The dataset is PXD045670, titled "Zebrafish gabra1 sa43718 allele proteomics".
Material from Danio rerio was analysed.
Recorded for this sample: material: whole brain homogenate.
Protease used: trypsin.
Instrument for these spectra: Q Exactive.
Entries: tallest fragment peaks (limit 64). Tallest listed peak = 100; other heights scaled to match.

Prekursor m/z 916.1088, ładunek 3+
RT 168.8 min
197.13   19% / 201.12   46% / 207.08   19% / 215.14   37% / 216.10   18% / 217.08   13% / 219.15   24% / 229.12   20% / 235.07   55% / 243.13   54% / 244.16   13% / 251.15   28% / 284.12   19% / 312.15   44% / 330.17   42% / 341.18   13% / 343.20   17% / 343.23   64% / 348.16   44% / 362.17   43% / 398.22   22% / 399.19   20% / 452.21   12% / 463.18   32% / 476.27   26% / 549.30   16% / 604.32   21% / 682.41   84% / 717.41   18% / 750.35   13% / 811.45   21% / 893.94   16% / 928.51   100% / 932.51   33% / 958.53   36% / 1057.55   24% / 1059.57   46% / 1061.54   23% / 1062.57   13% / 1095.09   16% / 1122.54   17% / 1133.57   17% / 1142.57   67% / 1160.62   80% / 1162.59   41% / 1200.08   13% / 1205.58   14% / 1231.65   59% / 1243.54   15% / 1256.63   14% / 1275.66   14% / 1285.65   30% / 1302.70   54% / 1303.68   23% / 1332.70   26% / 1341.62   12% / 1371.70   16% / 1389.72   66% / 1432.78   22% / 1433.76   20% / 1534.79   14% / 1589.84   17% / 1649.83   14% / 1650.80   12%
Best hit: M[Oxidation]SLDPADLTHDTTGLTESQLQSLEK (prob. 99%)
PTMs: oxidation on M1 | Chemical formula: C114H188N30O46S | Precursor error: +1.1 ppm | Intensity explained: 34% | Protein: Nenf protein (nenf, Q08CU3) | Protein's organism: Danio rerio | Order not fixed by the main ion series: M1-S2, P5-T9, S18-Q19, S22-K25
Peak annotations:
197.13   19% [n/a] / 201.12   46% [n/a] / 207.08   19% [a2] / 215.14   37% [n/a] / 216.10   18% [n/a] / 217.08   13% [n/a] / 219.15   24% [n/a] / 229.12   20% [n/a] / 235.07   55% [b2] / 243.13   54% [n/a] / 244.16   13% [n/a] / 251.15   28% [n/a] / 284.12   19% [int. DPA] / 312.15   44% [int. DLT-H2O] / 330.17   42% [int. DLT] / 341.18   13% [n/a] / 343.20   17% [n/a] / 343.23   64% [n/a] / 348.16   44% [b3] / 362.17   43% [n/a] / 398.22   22% [n/a] / 399.19   20% [b4-CH4SO] / 452.21   12% [n/a] / 463.18   32% [b4] / 476.27   26% [y4] / 549.30   16% [n/a] / 604.32   21% [y5] / 682.41   84% [n/a] / 717.41   18% [y6] / 750.35   13% [n/a] / 811.45   21% [n/a] / 893.94   16% [y16^2+] / 928.51   100% [n/a] / 932.51   33% [y8] / 958.53   36% [n/a] / 1057.55   24% [n/a] / 1059.57   46% [n/a] / 1061.54   23% [y9] / 1062.57   13% [n/a] / 1095.09   16% [n/a] / 1122.54   17% [n/a] / 1133.57   17% [y21-H2O^2+] / 1142.57   67% [y21^2+] / 1160.62   80% [n/a] / 1162.59   41% [y10] / 1200.08   13% [y22^2+] / 1205.58   14% [n/a] / 1231.65   59% [n/a] / 1243.54   15% [n/a] / 1256.63   14% [y23^2+] / 1275.66   14% [y11] / 1285.65   30% [n/a] / 1302.70   54% [n/a] / 1303.68   23% [n/a] / 1332.70   26% [y12] / 1341.62   12% [n/a] / 1371.70   16% [n/a] / 1389.72   66% [n/a] / 1432.78   22% [n/a] / 1433.76   20% [y13] / 1534.79   14% [y14] / 1589.84   17% [n/a] / 1649.83   14% [y15] / 1650.80   12% [n/a]